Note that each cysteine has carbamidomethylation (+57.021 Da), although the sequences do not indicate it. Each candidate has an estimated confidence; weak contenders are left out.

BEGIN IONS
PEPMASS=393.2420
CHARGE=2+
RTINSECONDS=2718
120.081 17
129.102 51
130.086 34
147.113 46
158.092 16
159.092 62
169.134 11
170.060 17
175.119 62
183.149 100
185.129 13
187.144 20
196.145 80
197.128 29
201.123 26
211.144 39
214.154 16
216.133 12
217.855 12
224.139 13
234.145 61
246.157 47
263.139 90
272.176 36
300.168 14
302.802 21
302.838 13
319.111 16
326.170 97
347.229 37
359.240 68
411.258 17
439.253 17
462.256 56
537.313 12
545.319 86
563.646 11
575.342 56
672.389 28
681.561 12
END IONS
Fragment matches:
129.102 y1-H2O
130.086 y1-NH3
147.113 y1
183.149 a2
211.144 b2
216.133 y2-H2O
234.145 y2
326.170 internal PID
347.229 y3
411.258 a4
439.253 b4
462.256 y4
575.342 y5
672.389 y6
Putative peptide: LPIDLSK (prob. 99%)
Modified residues: none
Formula: C36H64N8O11
Calculated mass: 784.4695 Da
Precursor mass error: -0.0 ppm
Explained intensity: 44%
Cleavages seen: 6 of 6
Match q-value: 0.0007
Order not shown by the fragments: none

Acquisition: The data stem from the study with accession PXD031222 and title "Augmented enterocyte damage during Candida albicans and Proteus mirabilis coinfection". Species listed for the study: Candida albicans and Proteus mirabilis HI4320. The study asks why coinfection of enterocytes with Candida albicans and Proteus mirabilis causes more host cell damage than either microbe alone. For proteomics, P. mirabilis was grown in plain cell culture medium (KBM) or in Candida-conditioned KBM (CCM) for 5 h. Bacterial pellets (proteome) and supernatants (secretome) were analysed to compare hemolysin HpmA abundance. Sample conditions: strain: HI4320; medium: KBM cell culture medium; treatment: none (unconditioned medium); time: 5 h. The sample was digested using trypsin. The data come from Q Exactive HF.